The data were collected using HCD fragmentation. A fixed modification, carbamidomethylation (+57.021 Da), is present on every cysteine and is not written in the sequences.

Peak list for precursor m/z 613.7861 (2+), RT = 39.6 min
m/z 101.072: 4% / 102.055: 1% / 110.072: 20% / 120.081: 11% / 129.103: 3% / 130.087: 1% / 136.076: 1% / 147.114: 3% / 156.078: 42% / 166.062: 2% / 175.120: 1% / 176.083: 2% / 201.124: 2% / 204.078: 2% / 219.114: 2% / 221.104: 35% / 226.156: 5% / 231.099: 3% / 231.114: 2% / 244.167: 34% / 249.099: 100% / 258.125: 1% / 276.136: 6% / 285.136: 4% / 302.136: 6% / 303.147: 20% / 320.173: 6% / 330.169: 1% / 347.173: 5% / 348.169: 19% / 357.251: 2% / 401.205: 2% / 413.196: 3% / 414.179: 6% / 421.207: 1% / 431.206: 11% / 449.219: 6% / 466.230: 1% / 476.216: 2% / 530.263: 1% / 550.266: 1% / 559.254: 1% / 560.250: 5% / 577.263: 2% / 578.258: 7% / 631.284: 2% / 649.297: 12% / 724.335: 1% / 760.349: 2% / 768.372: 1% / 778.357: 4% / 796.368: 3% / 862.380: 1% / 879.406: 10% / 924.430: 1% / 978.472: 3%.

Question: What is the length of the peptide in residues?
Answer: 10 amino acid residues.

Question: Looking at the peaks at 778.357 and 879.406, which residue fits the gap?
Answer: The distance between the peaks is 101.049, which fits the residue mass of threonine (T), 101.048.

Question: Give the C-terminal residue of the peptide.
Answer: The residue is histidine (H).

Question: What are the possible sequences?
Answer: (-17.03)-QHVTEAFQFH - high

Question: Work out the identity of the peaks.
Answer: {"imm. Q": 101.072, "imm. E": 102.055, "imm. H": 110.072, "imm. F": 120.081, "y1": 156.078, "internal VT": 201.124, "internal AF": 219.114, "a2": 221.104, "internal TE": 231.099, "b2": 249.099, "internal FQ": 276.136, "y2-H2O": 285.136, "internal TEA": 302.136, "y2": 303.147, "a3": 320.173, "internal VTE": 330.169, "internal AFQ": 347.173, "b3": 348.169, "internal VTEA": 401.205, "y3-H2O": 413.196, "y3-NH3": 414.179, "y3": 431.206, "b4": 449.219, "internal EAFQ": 476.216, "a5": 550.266, "b5-H2O": 560.250, "b5": 578.258, "b6-H2O": 631.284, "b6": 649.297, "y6-H2O": 760.349, "a7": 768.372, "y6": 778.357, "b7": 796.368, "y7-NH3": 862.380, "y7": 879.406, "b8": 924.430, "y8": 978.472}

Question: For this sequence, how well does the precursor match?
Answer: By calculation the m/z is 613.7831, which means an error of +4.9 ppm.

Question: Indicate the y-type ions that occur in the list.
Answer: y1, y2, y3, y6, y7 and y8.

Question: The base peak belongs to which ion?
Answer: The annotation at m/z 249.099 is b2, which stands for the first 2 residues (QH), charge 1+.